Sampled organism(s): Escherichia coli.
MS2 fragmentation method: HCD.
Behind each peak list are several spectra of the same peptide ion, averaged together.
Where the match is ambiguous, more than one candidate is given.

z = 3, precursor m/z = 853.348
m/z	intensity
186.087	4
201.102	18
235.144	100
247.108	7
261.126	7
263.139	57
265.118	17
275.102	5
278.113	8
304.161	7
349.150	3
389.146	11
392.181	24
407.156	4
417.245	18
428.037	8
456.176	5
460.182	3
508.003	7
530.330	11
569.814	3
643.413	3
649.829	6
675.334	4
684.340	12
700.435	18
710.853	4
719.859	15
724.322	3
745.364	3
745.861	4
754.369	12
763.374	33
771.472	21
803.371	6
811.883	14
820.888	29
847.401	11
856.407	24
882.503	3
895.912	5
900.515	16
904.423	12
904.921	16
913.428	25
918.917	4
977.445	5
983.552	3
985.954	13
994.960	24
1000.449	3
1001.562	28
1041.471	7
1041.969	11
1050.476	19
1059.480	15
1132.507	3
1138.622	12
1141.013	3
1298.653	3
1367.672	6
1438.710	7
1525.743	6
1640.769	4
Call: VYEY[Phospho]NADSAS[Phospho]C[Carbamidomethyl]HTEAGLILER (more likely than not); VY[Phospho]EYNADSAS[Phospho]C[Carbamidomethyl]HTEAGLILER (less likely)
From protein: Bifunctional glutathionylspermidine synthetase/amidase (gss, P0AES0)
Protein positions: 328-348
Protein's organism: Escherichia coli
Peak annotations under the best match:
304.16  y2
417.25  y3
530.33  y4
643.41  y5
700.44  y6
771.47  y7
900.52  y8
1001.56  y9
1138.62  y10
569.81  y10^2
1298.65  y11
649.83  y11^2
263.14  b2
392.18  b3
882.50  y8-H2O
983.55  y9-H2O
1367.67  y12-H3PO4
684.34  y12-H3PO4^2
724.32  y12-H2O^2
1438.71  y13-H3PO4
719.86  y13-H3PO4^2
1525.74  y14-H3PO4
763.37  y14-H3PO4^2
1640.77  y15-H3PO4
820.89  y15-H3PO4^2
856.41  y16-H3PO4^2
913.43  y17-H3PO4^2
235.14  a2
186.09  internal NA